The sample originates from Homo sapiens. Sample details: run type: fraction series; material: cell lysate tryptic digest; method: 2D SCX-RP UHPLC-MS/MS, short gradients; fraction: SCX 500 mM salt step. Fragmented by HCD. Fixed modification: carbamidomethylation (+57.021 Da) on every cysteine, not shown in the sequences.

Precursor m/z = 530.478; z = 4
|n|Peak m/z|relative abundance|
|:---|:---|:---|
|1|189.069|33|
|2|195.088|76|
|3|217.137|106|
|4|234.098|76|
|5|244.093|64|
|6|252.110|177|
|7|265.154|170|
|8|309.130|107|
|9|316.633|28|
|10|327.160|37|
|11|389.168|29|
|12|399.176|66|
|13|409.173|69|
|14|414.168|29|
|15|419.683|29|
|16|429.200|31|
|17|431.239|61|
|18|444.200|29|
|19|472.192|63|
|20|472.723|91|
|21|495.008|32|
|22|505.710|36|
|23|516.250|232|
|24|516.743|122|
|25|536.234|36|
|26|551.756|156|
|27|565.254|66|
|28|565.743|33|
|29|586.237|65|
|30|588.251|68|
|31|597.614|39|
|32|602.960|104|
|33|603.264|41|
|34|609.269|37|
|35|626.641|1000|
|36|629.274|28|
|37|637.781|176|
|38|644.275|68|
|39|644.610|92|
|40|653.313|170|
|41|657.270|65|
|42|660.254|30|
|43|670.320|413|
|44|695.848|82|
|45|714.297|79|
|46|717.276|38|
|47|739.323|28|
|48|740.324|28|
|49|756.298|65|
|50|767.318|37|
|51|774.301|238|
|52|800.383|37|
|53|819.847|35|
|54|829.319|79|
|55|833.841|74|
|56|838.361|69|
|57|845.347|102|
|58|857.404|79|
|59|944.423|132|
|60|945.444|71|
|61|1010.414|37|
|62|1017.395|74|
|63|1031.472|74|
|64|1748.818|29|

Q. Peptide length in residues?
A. Its length is 23 residues.

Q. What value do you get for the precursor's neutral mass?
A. Using (m/z − 1.00728) × 4, the mass is 2117.883 Da.

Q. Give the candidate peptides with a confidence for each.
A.
1) GMGGHGYGGAGDASSGFHGGHFV (confidence 99%)

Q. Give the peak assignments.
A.
b2	189.07
int(AGD)	244.09
int(GGH)	252.11
y2	265.15
int(GGHG)	309.13
y6^2+	327.16
int(HGGH)	389.17
int(GFHG)	399.18
b10-H2O^2+	414.17
y8^2+	429.20
y9^2+	472.72
y5	516.25
y11^2+	551.76
y12^2+	609.27
y13^2+	637.78
y21^3+	644.28
y21^3+ 13C	644.61
y6	653.31
b7	660.25
b8	717.28
b9-H2O	756.30
b9	774.30
y7	800.38
b10	845.35
y8	857.40
y9	944.42
b12	1017.40
y10	1031.47

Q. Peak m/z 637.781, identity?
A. Ion y13^2+ is the peak at m/z 637.781: the last 13 residues (GDASSGFHGGHFV), charge 2+.

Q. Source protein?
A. Heterogeneous nuclear ribonucleoprotein H3 (HNRNPH3, P31942), residues 175 to 197.

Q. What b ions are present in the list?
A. b2, b7, b8, b9, b10 and b12.

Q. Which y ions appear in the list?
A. y2, y5, y6, y7, y8, y9, y10, y11, y12, y13 and y21.